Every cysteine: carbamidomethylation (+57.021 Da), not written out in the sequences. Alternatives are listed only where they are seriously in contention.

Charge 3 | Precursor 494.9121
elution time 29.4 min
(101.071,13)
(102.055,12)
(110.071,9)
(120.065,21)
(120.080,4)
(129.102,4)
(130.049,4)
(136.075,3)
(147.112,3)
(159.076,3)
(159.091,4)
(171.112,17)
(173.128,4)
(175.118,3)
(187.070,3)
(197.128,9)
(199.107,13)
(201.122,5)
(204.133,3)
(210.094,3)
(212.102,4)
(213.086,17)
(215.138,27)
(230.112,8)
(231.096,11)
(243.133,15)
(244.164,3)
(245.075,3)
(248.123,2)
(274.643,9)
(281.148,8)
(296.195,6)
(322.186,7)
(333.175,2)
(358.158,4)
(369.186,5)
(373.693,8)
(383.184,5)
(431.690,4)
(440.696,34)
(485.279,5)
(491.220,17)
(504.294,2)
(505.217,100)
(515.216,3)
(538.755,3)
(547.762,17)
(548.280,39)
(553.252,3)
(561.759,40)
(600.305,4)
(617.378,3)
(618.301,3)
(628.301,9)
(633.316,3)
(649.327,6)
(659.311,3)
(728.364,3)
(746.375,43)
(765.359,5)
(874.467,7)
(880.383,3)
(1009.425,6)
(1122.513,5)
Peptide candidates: {"ERDNLHDELIQT": "confident, 99%"}
Mods: none; Bond coverage: 8 of 11; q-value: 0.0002; Protein match: Rootletin-like isoform X1 (LOC116290534, A0A6P8HCS5); Residues: 888-899; Measured neutral mass: 1481.714 Da; Cleavage: one end was not made by the enzyme
Ion assignments:
| m/z | ion |
|---|---|
| 101.071 | Q immonium |
| 102.055 | a(1) |
| 110.071 | H immonium |
| 120.065 | y(1) |
| 215.138 | internal EL-CO |
| 230.112 | y(2)-H2O |
| 231.096 | y(2)-NH3 |
| 243.133 | internal EL |
| 245.075 | internal DE |
| 248.123 | y(2) |
| 358.158 | internal DEL |
| 383.184 | b(6)(2+) |
| 431.690 | b(7)-H2O(2+) |
| 440.696 | b(7)(2+) |
| 505.217 | b(8)(2+) |
| 515.216 | b(4) |
| 561.759 | b(9)(2+) |
| 600.305 | a(5) |
| 618.301 | b(10)(2+) |
| 628.301 | b(5) |
| 765.359 | b(6) |
| 880.383 | b(7) |
| 1009.425 | b(8) |
| 1122.513 | b(9) |

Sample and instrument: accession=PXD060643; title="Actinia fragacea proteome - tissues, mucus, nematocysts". This sample is of Actinia fragacea origin. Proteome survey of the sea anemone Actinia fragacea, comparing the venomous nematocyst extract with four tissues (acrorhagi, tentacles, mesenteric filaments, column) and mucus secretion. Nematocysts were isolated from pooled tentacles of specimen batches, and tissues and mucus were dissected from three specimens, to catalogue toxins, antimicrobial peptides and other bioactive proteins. Sample conditions: extract: SDT buffer protein extract, trypsin digest. Digest: trypsin. MS/MS acquired on Q Exactive HF.